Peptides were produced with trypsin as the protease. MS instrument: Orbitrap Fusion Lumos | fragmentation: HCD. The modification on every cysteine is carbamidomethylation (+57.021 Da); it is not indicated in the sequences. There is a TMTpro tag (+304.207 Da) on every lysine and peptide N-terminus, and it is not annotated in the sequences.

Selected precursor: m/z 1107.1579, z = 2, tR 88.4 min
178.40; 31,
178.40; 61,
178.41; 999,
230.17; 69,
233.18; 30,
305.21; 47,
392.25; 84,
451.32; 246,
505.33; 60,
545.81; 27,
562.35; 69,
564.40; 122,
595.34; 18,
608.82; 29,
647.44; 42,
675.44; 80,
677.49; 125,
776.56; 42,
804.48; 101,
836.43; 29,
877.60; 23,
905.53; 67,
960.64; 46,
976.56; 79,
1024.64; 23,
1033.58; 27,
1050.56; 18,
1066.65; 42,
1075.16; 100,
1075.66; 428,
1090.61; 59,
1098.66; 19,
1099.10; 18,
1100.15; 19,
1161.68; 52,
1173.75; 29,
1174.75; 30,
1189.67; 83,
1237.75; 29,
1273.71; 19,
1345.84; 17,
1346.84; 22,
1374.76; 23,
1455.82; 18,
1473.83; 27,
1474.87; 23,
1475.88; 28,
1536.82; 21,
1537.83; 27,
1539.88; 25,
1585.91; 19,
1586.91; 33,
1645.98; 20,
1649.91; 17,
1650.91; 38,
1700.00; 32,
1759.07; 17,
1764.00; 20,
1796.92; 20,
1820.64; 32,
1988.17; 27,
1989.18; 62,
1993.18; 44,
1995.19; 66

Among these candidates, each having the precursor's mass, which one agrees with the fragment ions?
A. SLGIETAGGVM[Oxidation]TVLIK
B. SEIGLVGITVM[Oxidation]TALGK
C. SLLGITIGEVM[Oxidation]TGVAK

Candidate A. The counts of b and y ions that match are 19 for A, 3 for B and 4 for C.

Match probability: 0.99
Peak labels:
451.32  y1
564.40  y2
677.49  y3
776.56  y4
877.60  y5
1024.64  y6
1237.75  y9
392.25  b1
505.33  b2
562.35  b3
675.44  b4
804.48  b5
905.53  b6
976.56  b7
1033.58  b8
1090.61  b9
1189.67  b10
1536.82  b13
1649.91  b14
960.64  y6-CH4SO
1173.75  y9-CH4SO
1345.84  y11-CH4SO
1474.87  y12-CH4SO
1585.91  b14-CH4SO
647.44  a4
1161.68  a10
1075.16  parent-CH4SO^2
305.21  intact tag
1174.75  y9-CH4SO+i
1346.84  y11-CH4SO+i
1475.88  y12-CH4SO+i
1537.83  b13+i
1586.91  b14-CH4SO+i